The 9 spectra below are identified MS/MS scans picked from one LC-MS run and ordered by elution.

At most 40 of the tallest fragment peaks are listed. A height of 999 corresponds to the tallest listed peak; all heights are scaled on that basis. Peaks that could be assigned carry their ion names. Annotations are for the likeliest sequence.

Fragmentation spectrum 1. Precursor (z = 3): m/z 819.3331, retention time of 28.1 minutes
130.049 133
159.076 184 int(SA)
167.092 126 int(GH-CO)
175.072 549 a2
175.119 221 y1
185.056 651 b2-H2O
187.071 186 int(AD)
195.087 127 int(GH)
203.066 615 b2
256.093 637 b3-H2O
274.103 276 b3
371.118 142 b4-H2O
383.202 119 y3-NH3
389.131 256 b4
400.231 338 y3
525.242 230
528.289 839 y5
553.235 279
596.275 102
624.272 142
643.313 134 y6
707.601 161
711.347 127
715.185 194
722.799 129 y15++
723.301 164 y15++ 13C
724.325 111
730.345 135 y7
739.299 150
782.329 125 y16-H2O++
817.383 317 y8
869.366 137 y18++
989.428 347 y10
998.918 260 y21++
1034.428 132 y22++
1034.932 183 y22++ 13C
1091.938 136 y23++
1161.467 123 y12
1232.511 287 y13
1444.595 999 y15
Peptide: DSADAGSDVGHPDAGDGDSSDGAPQR
P(correct): 0.99
Mass error: +0.8 ppm | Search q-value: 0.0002 | Order not shown by the fragments: D1-S2, G6-D8, V9-H11, P12-D13, G15-D16, G17-D18, G22-A23, P24-Q25

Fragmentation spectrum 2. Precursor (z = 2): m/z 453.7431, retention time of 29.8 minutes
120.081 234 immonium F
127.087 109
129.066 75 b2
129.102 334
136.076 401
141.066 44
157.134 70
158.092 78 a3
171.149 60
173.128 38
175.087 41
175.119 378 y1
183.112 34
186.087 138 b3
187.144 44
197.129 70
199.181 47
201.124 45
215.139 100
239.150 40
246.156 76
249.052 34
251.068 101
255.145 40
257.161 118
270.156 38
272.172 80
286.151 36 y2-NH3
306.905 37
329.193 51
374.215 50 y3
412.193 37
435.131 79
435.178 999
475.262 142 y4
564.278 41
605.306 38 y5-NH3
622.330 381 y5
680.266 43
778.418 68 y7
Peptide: GAGVFTAQR
P(correct): 0.99
Mass error: -0.3 ppm | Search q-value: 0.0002 | Order not shown by the fragments: G1-A2, A7-Q8

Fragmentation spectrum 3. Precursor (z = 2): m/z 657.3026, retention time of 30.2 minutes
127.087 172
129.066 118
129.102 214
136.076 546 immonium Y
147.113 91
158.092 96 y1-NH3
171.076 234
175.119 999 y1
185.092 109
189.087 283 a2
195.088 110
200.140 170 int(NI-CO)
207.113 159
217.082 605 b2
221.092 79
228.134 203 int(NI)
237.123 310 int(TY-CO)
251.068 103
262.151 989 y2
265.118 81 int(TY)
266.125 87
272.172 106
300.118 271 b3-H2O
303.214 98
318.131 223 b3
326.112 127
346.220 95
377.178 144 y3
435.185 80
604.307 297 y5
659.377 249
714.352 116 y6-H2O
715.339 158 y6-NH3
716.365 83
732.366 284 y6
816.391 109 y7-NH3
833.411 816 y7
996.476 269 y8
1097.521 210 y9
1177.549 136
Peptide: TDTYTQNIDSR
P(correct): 0.99
Mass error: +0.9 ppm | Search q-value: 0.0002 | Order not shown by the fragments: T1-D2, N7-I8

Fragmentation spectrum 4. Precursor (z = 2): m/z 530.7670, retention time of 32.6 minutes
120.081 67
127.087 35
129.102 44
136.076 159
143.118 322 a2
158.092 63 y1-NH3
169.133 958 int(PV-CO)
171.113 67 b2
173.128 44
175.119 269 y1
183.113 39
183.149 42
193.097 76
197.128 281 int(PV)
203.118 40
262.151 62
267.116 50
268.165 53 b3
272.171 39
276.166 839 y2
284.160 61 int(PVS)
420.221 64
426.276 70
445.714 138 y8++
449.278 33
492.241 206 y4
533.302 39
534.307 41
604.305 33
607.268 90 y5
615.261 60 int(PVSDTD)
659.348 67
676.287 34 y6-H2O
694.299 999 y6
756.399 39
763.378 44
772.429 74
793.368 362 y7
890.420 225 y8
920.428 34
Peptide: GLPVSDTDTR
P(correct): 0.99
Mass error: -0.2 ppm | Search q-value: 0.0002 | Order not shown by the fragments: G1-L2, T7-D8

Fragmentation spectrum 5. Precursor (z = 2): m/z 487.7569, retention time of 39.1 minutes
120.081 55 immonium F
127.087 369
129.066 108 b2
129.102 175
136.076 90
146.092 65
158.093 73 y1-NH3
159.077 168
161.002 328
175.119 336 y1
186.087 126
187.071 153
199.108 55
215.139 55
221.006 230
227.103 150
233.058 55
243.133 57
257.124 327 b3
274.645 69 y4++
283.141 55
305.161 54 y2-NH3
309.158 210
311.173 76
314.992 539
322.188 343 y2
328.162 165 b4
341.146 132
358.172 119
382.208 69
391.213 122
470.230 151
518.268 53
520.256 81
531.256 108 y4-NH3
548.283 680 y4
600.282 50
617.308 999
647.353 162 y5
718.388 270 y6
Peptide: AGQAVPEFR
P(correct): 0.99
Mass error: +1.1 ppm | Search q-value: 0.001 | Order not shown by the fragments: A1-G2, P6-E7

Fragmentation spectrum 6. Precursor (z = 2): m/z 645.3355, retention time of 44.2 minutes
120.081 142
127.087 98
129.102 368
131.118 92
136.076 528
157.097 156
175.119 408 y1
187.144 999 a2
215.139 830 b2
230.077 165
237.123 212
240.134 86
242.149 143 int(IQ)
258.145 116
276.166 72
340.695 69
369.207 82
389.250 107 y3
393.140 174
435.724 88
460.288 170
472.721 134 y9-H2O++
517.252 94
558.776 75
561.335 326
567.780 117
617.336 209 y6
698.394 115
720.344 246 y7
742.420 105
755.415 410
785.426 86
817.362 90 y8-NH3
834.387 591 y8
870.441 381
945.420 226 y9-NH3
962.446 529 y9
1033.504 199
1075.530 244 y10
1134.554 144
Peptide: TLIQNCGGNTIR
P(correct): 0.90

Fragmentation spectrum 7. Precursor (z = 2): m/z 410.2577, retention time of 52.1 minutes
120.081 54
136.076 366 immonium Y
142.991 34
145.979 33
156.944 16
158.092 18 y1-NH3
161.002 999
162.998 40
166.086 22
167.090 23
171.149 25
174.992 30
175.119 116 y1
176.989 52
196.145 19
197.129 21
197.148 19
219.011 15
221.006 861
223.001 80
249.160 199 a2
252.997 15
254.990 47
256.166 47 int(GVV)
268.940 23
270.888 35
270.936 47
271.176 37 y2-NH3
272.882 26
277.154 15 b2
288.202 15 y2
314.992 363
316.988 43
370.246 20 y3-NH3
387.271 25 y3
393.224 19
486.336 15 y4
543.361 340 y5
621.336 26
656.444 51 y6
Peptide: YIGVVLR
P(correct): 0.99
Mass error: -0.7 ppm | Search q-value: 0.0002 | Order not shown by the fragments: none

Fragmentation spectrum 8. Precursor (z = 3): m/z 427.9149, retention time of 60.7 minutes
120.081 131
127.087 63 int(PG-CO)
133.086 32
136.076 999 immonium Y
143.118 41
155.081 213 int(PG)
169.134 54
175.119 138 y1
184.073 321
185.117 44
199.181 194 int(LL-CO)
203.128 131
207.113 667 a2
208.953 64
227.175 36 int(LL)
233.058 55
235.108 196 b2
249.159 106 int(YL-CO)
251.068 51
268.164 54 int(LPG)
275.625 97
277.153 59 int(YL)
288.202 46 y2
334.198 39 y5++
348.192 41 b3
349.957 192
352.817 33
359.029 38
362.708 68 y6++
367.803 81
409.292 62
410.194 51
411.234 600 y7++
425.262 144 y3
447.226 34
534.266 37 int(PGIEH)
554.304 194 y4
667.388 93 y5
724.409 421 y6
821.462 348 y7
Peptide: AYLLPGIEHLR
P(correct): 0.99
Mass error: -1.0 ppm | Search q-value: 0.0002 | Order not shown by the fragments: A1-Y2

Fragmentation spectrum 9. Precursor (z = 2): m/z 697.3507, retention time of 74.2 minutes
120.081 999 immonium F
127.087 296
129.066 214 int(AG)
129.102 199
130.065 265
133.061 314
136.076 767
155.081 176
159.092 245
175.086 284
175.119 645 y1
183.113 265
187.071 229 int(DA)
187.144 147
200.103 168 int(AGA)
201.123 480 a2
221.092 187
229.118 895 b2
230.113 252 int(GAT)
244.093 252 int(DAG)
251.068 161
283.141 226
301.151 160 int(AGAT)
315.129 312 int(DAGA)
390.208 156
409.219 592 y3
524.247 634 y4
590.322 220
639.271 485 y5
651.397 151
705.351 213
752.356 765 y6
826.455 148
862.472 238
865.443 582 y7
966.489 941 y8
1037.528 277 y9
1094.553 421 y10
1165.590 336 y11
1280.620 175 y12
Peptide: LDAGATLLDDFSR
P(correct): 0.99
Mass error: -1.2 ppm | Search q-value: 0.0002 | Order not shown by the fragments: F11-S12

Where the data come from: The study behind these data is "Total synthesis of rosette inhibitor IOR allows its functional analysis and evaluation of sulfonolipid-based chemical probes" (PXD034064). The study examines the function and protein binding partners of the bacterial sulfonolipid IOR-1A, an inhibitor of rosette formation in the choanoflagellate Salpingoeca rosetta. Synthetic photoaffinity IOR probes were applied to live cells or lysates of S. rosetta and of the bacteria Algoriphagus machipongonensis and Echinicola pacifica. After UV crosslinking, probe-bound proteins were enriched and identified by chemical proteomics. Photoaffinity probe (7.5 µM) labelling with UV crosslinking, then click chemistry to biotin-TAMRA. Streptavidin enrichment with on-bead trypsin/Lys-C digestion, or in-gel digestion. Nano-LC on a 50 cm C18 column, DDA on Q Exactive Plus/HF. The sample was digested using trypsin.